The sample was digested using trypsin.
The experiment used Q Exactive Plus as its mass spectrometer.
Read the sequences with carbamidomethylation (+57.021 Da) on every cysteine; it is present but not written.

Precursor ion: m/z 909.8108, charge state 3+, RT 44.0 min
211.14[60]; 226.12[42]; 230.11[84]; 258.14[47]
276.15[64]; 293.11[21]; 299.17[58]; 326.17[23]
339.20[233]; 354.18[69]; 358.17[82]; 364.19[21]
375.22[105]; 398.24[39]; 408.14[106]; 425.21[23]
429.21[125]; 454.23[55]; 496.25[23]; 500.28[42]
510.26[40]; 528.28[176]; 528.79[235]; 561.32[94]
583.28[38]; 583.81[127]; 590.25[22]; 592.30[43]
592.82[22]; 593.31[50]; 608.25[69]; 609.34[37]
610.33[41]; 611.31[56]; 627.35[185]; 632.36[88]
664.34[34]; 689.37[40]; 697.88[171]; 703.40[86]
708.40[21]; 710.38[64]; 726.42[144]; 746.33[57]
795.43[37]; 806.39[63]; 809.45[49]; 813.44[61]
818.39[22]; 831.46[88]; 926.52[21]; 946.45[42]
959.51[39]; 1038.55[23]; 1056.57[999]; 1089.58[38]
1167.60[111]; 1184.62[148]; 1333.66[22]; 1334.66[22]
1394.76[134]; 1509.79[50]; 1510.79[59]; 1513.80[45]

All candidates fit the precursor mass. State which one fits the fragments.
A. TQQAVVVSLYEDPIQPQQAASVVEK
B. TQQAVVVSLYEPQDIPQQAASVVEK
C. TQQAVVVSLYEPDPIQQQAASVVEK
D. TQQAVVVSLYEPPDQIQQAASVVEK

A, that is, TQQAVVVSLYEDPIQPQQAASVVEK. Matched ions (b and y): 23 for A, 19 for B, 17 for C and 17 for D.

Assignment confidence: 0.99
Fragment annotation: y2 276.15, y3 375.22, y5 561.32, y6 632.36, y7 703.40, y8 831.46, y9 959.51, y10 1056.57, y10^2+ 528.79, y11 1184.62, y11^2+ 592.82, y13 1394.76, y13^2+ 697.88, y14 1509.79, b2 230.11, b3 358.17, b4 429.21, b5 528.28, b6 627.35, b7 726.42, b8 813.44, b9 926.52, b12 1333.66, y2-18 258.14, y10-18 1038.55, y11-17 1167.60, y11-18^2+ 583.81, y13-17^2+ 689.37, b5-18 510.26, b6-18 609.34, b7-18 708.40, b8-18 795.43, a5 500.28, PI internal 211.14, QP internal 226.12, YE internal 293.11, QAV internal 299.17, DPI internal 326.17, PIQ internal 339.20, QPQ internal 354.18, SLY internal 364.19, QAVV internal 398.24, YED internal 408.14, PQQA internal 425.21, DPIQ internal 454.23, PQQAA internal 496.25, b12 13C 1334.66, y14 13C 1510.79